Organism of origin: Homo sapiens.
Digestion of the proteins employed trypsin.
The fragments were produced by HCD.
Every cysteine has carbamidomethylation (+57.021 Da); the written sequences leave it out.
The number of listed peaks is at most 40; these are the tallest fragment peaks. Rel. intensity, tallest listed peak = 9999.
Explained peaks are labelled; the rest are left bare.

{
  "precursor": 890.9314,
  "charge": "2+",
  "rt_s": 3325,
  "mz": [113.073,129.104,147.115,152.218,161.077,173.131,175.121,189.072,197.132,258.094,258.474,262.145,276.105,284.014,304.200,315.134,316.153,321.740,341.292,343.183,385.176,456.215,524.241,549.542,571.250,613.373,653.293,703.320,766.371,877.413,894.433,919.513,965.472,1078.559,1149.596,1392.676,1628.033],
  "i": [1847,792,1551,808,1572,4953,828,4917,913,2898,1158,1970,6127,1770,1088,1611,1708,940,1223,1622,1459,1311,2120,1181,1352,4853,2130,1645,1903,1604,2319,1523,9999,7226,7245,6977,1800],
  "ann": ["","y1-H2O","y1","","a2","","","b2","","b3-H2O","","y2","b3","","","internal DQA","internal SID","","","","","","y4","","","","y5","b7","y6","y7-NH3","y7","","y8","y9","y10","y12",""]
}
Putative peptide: GMSIDQALAQLEFN(+0.98)DK
Chance of being right: 0.99
Alternatives: n/a
Modifications: deamidation on N14; Formula: C76H121N19O28S; Monoisotopic mass: 1779.8349 Da; Share of listed intensity explained: 68%